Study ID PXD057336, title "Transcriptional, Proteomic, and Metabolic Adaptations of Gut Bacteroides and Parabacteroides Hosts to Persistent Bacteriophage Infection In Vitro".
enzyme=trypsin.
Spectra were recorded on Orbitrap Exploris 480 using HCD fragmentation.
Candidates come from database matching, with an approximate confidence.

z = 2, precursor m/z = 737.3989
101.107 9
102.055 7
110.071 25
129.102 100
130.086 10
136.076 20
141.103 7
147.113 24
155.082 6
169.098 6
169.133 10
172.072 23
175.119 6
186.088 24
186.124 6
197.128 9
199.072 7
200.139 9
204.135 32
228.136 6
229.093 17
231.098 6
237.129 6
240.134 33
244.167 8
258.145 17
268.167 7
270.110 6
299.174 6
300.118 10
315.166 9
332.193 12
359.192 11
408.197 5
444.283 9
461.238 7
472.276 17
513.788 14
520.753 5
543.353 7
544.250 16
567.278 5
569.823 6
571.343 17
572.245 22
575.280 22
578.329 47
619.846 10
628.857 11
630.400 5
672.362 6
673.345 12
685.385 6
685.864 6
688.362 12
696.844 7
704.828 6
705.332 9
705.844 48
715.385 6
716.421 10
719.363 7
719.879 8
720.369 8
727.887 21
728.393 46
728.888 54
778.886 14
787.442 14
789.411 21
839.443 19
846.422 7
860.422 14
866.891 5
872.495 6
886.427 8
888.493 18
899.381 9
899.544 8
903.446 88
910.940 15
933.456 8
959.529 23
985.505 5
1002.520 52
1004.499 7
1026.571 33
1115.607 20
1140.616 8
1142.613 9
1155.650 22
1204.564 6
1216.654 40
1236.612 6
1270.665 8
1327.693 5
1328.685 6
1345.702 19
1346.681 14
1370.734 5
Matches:
* KETIVNTINEQGK - 0.99
Molecular formula: C62H108N18O23
Calculated mass: 1472.7835 Da
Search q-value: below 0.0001
Neutral mass: 1472.783 Da
Assignments: {"129.102": "y1-H2O", "903.446": "y8", "728.888": "prec-NH3 2+", "1002.520": "y9", "728.393": "prec-H2O 2+", "1216.654": "y11", "240.134": "b2-H2O", "204.135": "y2", "186.088": "internal QG", "147.113": "y1", "575.280": "y5", "789.411": "y7", "1115.607": "y10", "1345.702": "y12", "571.343": "b5", "258.145": "b2", "472.276": "b4", "673.345": "y12 2+", "332.193": "y3", "688.362": "y6", "359.192": "b3", "130.086": "y1-NH3", "444.283": "a4", "200.139": "internal IN-CO", "101.107": "a1", "315.166": "y3-NH3", "1142.613": "b10", "1270.665": "b11", "886.427": "y8-NH3", "102.055": "imm(E)", "461.238": "y4", "543.353": "a5", "685.385": "b6", "186.124": "y2-H2O", "231.098": "internal ET", "1328.685": "b12 13C", "228.136": "internal IN", "985.505": "y9-NH3", "1327.693": "b12"}